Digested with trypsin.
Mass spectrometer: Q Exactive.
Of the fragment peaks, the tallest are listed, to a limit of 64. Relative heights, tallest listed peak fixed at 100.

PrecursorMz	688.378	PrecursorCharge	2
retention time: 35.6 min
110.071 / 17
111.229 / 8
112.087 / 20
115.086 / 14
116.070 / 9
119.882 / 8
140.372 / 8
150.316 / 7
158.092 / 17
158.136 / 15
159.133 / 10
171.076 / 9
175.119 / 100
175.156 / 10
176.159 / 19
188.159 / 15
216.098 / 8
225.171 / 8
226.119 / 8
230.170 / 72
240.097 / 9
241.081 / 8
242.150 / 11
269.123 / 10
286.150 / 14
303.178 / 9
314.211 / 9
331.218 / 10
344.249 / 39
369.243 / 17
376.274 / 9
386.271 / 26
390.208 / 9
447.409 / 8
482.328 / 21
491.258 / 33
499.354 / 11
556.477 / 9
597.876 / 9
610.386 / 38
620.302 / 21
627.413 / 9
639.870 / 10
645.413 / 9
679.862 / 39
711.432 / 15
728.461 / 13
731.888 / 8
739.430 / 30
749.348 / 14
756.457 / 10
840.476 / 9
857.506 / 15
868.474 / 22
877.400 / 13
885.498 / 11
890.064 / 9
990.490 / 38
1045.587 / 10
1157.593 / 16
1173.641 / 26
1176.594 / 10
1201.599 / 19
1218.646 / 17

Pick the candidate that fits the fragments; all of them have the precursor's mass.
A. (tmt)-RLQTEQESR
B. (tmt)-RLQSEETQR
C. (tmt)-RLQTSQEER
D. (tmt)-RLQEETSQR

Candidate D: (tmt)-RLQEETSQR. Matched ions (b and y): 9 for A, 8 for B, 8 for C and 13 for D.

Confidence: 0.99
Fragment assignments: 112.09: imm. R-NH3, 158.09: y1-NH3, 175.12: y1, 216.10: SQ internal, 230.17: intact tag, 242.15: LQ internal, 286.15: y2-NH3, 303.18: y2, 386.27: b1, 390.21: y3, 482.33: b2-NH3, 491.26: y4, 499.35: b2, 610.39: b3-NH3, 620.30: y5, 627.41: b3, 679.86: precursor-NH3 2+, 728.46: a4, 739.43: b4-NH3, 749.35: y6, 756.46: b4, 857.51: a5, 868.47: b5-NH3, 877.40: y7, 885.50: b5, 990.49: y8